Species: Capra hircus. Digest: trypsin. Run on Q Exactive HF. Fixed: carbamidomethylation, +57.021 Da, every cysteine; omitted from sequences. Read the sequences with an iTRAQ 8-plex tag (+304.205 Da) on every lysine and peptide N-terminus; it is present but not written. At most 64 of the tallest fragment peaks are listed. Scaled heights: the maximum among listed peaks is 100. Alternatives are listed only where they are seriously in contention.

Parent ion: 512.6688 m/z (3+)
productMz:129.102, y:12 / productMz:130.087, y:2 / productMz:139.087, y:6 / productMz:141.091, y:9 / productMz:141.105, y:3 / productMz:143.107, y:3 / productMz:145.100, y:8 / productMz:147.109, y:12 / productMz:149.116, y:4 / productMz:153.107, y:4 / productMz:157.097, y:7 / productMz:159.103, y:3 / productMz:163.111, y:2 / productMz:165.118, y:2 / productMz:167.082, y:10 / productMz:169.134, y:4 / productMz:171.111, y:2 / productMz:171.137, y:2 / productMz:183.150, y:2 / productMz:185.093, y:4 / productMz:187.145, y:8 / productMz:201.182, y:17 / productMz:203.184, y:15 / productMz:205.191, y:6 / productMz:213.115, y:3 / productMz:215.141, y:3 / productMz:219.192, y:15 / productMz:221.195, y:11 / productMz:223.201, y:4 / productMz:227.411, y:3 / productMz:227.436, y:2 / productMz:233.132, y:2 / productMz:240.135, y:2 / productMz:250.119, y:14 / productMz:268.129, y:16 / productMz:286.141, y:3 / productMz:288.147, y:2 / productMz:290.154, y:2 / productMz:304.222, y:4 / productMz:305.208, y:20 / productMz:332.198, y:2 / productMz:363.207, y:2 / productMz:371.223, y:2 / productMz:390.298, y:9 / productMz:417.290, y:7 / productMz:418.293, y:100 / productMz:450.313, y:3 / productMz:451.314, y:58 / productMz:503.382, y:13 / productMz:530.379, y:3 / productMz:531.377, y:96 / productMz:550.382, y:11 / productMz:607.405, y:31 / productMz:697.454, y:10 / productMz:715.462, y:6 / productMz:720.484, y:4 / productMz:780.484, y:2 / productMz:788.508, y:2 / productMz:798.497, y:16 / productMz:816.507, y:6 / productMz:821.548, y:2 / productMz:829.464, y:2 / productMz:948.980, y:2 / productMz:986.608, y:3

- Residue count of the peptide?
  A total of 9 residues.

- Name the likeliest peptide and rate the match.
  LLPSTLGVK 0.99

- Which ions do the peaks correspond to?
  internal GV-CO at 129.102, internal GV at 157.097, internal PS-H2O at 167.082, internal LG at 171.111, internal PS at 185.093, intact tag at 305.208, a1 at 390.298, b1 at 418.293, y1 at 451.314, a2 at 503.382, b2 at 531.377, y2 at 550.382, y3 at 607.405, b4-H2O at 697.454, b4 at 715.462, y4 at 720.484, a5 at 788.508, b5-H2O at 798.497, b5 at 816.507, b7 at 986.608

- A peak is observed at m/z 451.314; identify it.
  Assignment for m/z 451.314: y1, i.e. the last residue (K), charge 1+.